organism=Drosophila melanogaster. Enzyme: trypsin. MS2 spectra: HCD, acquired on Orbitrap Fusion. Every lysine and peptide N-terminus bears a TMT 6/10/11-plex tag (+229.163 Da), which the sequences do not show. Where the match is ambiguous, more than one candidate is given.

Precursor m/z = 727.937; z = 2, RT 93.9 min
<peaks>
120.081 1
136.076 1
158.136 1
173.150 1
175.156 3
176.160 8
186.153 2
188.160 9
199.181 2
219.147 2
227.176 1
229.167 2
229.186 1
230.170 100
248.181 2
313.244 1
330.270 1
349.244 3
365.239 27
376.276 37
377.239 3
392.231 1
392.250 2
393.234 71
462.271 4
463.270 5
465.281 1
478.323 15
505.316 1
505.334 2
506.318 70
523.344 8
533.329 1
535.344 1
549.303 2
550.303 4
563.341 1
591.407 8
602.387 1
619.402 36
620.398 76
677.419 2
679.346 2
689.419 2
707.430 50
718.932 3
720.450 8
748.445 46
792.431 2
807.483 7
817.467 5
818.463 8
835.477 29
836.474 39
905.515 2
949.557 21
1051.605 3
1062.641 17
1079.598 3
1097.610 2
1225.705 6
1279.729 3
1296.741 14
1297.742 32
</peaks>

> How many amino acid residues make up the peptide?
Residues: 8.

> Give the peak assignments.
y1+ (376.28), y2+ (523.34), y3+ (620.40), y4+ (707.43), y5+ (836.47), y6+ (949.56), y7+ (1062.64), b1+ (393.23), b2+ (506.32), b3+ (619.40), b4+ (748.45), b5+ (835.48), b7+ (1079.60), y2-H2O+ (505.33), y3-H2O+ (602.39), y4-H2O+ (689.42), y5-H2O+ (818.46), b5-H2O+ (817.47), a1+ (365.24), a2+ (478.32), a3+ (591.41), a4+ (720.45), a5+ (807.48), a7+ (1051.61), p-H2O++ (718.93), LI-CO internal (199.18), LI internal (227.18), Imm-F (120.08), Imm-Y (136.08), cleaved tag (230.17)

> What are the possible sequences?
  YLIESPFK (prob. 0.99)

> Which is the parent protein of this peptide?
Carboxylic ester hydrolase (GH05741, Q9Y141), residues 305 to 312 (not unique: other genes encoding it, 1).

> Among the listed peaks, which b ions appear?
b1, b2, b3, b4, b5 and b7.